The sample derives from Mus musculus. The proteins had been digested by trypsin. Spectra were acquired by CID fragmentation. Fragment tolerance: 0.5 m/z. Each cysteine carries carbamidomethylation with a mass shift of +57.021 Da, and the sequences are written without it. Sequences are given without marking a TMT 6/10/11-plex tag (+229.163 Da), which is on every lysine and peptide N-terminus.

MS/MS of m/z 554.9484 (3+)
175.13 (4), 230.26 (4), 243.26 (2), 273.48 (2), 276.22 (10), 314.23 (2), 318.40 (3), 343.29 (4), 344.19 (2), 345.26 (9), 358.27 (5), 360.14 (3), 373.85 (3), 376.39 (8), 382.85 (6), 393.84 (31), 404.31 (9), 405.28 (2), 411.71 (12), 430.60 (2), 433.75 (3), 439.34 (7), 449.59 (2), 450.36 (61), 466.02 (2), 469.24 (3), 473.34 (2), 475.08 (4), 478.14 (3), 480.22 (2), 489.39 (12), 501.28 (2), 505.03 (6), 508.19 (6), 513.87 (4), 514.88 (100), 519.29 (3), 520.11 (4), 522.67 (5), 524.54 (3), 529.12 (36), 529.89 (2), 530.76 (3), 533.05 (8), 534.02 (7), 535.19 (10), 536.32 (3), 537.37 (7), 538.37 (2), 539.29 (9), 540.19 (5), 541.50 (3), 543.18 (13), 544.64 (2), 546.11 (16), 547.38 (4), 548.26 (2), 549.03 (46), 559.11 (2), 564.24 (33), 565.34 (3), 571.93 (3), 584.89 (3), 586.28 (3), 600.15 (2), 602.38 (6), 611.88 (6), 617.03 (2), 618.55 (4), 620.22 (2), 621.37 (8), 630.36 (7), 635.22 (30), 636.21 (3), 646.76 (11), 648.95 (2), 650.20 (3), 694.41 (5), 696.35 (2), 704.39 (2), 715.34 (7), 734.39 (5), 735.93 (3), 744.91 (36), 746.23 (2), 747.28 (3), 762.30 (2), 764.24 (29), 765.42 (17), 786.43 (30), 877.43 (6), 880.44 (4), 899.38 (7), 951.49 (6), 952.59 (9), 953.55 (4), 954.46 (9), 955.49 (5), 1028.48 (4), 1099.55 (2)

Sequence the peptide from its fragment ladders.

A neutral mass of 1661.823 Da follows from the precursor at m/z 554.9484 with charge 3+.

With water plus a proton (19.018) as the starting point, the y ladder from the C-terminus reads:
y1 175.13: +156.11 = R
y2 276.22: +101.09 = T
y3 404.31: +128.09 = Q
y4 564.24: +159.93 = C(+57.02)
y5 635.22: +70.98 = A
y6 764.24: +129.02 = E
y7 877.43: +113.19 = L/I
Gap from the last y ion to MH+: 785.40 = an open gap

b series, read from the N-terminus, beginning at a proton (1.007):
b1 345.26: +344.25 = D with the terminal +229.16
b3 586.28: +241.02 = a gap (could be L/I + Q, in either order)
b4 715.34: +129.06 = E
b5 786.43: +71.09 = A
b6 899.38: +112.95 = L/I
b7 1028.48: +129.10 = E
b8 1099.55: +71.07 = A

That gives D(241.02 Da)EALEACQTR; these steps do not settle the rest. Any L could be I.

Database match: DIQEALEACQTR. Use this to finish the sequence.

IQ weighs 241.143, for the gap of 241.02.
Peptide mass: 1661.825 Da (calculated).

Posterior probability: 99%
Fragment annotation: {"b7²⁺": 514.88, "b6²⁺": 450.36, "prec-H2O³⁺": 549.03, "b11²⁺": 744.91, "y4": 564.24, "b5²⁺": 393.84, "b5": 786.43, "y5": 635.22, "y6": 764.24, "y6 13C": 765.42, "y4-H2O": 546.11, "y2": 276.22, "b1": 345.26, "y3": 404.31, "y9²⁺": 539.29, "b9-H2O²⁺": 621.37, "b6": 899.38, "b4": 715.34, "y7²⁺": 439.34, "y7": 877.43, "y6²⁺": 382.85, "b7": 1028.48, "y1": 175.13, "y5 13C": 636.21, "y4 13C": 565.34, "b3": 586.28, "b8": 1099.55, "y3 13C": 405.28}